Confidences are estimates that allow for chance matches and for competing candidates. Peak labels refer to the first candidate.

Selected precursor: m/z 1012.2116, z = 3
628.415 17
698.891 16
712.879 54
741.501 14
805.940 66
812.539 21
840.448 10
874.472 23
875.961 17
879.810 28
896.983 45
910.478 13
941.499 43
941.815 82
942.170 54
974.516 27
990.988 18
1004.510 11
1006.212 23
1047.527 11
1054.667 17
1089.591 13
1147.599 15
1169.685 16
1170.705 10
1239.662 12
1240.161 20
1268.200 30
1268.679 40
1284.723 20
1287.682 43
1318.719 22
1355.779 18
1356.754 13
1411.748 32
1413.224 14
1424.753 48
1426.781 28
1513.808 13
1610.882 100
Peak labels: 628.415 y(6) | 741.501 y(7) | 812.539 y(8) | 1054.667 y(10) | 1169.685 y(11) | 1284.723 y(12) | 1355.779 y(13) | 1426.781 y(14) | 1513.808 y(15) | 1610.882 y(16) | 805.940 y(16)²⁺ | 874.472 y(17)²⁺ | 1089.591 y(21)²⁺ | 1239.662 y(24)²⁺ | 1268.200 y(25)²⁺ | 1318.719 y(26)²⁺ | 1411.748 y(28)²⁺ | 941.499 y(28)³⁺ | 974.516 y(29)³⁺ | 1004.510 b(10) | 1287.682 b(13) | 1424.753 b(14) | 712.879 b(14)²⁺ | 840.448 b(17)²⁺ | 875.961 b(18)²⁺ | 990.988 b(20)²⁺ | 1047.527 b(21)²⁺ | 1006.212 prec-H2O³⁺ | 1240.161 y(24)²⁺ 13C
Shortlist:
* IVGETGGKDFIVAHPSAADDLEALAVAIVR (prob. 99%)
Formula: C135H220N36O43
Calculated mass: 3033.6135 Da
Share of listed intensity explained: 70%
Measured neutral mass: 3033.613 Da
Stretches of unproven order: G3-E4, G7-D9, I11-A13, A25-R30

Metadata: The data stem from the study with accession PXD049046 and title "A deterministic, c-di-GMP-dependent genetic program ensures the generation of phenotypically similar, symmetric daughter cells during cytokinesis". Origin (species): Myxococcus xanthus. Sample details: material: cells; treatment: biotin 100 µM and cephalexin 35 µg/ml; time: 4 h; medium: 1% CTT liquid medium; extract: streptavidin enrichment of biotinylated proteins, on-bead tryptic digest. Digestion: trypsin. Instrument used: Orbitrap Exploris 480. Fragmentation used: HCD.